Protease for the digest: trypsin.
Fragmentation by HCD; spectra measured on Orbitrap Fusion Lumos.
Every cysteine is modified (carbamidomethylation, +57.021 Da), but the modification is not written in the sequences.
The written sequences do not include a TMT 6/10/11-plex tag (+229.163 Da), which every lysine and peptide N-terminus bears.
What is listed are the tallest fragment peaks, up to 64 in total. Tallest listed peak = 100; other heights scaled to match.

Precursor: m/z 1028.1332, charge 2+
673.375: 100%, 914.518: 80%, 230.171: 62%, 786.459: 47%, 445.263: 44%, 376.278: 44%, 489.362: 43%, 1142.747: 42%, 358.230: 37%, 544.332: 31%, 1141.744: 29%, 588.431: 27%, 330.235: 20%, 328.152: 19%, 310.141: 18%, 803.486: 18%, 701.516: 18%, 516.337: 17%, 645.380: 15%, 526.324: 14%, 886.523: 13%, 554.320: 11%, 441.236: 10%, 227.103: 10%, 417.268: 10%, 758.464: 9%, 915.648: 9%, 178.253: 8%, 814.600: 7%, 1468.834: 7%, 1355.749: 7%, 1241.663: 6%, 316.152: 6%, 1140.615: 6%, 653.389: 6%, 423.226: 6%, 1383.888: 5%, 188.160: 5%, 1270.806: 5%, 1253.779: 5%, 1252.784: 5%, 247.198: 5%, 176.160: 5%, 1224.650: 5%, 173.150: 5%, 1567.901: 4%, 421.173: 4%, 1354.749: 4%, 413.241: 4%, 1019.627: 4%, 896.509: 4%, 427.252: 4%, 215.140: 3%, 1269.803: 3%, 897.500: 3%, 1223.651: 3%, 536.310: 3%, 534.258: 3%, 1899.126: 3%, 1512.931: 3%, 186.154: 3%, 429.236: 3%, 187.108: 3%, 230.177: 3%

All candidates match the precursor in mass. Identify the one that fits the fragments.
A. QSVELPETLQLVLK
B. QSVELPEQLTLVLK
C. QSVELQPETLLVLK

Option C.

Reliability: high
Peak labels: 376.28: y(1), 489.36: y(2), 588.43: y(3), 701.52: y(4), 814.60: y(5), 915.65: y(6), 1141.74: y(8), 1269.80: y(9), 358.23: b(1), 445.26: b(2), 544.33: b(3), 673.38: b(4), 786.46: b(5), 914.52: b(6), 1140.62: b(8), 1241.66: b(9), 1354.75: b(10), 1252.78: y(9)-NH3, 427.25: b(2)-H2O, 526.32: b(3)-H2O, 896.51: b(6)-H2O, 897.50: b(6)-NH3, 1223.65: b(9)-H2O, 330.24: a(1), 417.27: a(2), 516.34: a(3), 645.38: a(4), 758.46: a(5), 886.52: a(6), 1019.63: parent-NH3 2+, 187.11: int(SV), 215.14: int(TL), 227.10: int(PE), 310.14: int(PET-H2O), 316.15: int(SVE), 328.15: int(PET), 429.24: int(SVEL), 441.24: int(PETL), 554.32: int(PETLL), 653.39: int(PETLLV), 230.17: whole tag, 1253.78: y(9)-NH3 isotope, 1270.81: y(9) isotope